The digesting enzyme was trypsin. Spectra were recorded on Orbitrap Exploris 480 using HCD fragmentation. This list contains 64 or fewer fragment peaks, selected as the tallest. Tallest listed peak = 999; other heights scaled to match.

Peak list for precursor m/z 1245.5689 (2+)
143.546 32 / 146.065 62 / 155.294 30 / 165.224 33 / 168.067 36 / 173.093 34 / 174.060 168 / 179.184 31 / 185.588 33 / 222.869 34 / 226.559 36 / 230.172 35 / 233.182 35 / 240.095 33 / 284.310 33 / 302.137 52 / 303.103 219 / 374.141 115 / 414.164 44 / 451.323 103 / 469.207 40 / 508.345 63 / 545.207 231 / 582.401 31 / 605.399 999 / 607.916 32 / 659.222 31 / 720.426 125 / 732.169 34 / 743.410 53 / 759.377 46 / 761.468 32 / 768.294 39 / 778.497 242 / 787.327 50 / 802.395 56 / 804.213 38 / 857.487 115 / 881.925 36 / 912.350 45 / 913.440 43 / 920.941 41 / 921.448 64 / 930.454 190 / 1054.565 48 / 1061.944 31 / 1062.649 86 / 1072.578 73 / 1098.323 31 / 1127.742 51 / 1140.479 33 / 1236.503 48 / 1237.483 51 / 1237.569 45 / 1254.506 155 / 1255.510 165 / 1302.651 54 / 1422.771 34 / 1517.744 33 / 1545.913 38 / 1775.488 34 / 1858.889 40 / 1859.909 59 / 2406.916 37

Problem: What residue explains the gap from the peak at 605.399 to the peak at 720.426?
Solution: Difference 115.027, in line with aspartate (D) (residue mass 115.027).

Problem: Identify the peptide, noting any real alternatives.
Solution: [Acetyl]-MEANGSPGTSGSANDSQHDPGK[TMTpro] [0.99]

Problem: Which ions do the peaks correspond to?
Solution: 605.399: y3, 545.207: b5, 303.103: b2, 174.060: b1, 720.426: y4, 374.141: b3, 857.487: y5, 451.323: y1, 1072.578: y7, 921.448: y16-17^2+, 508.345: y2, 146.065: a1, 802.395: y13^2+, 1054.565: y7-18, 920.941: y16-18^2+, 1858.889: y16

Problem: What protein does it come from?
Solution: RNA-binding protein Musashi homolog 2 (Msi2, Q920Q6), residues 1 to 22; the same sequence is also encoded elsewhere (other genes: 1).

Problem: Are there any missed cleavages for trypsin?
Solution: None were missed.

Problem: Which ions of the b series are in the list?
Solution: b1, b2, b3 and b5.

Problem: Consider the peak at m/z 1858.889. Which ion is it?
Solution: The ion at m/z 1858.889 is y16, corresponding to the last 16 residues (PGTSGSANDSQHDPGK), charge 1+.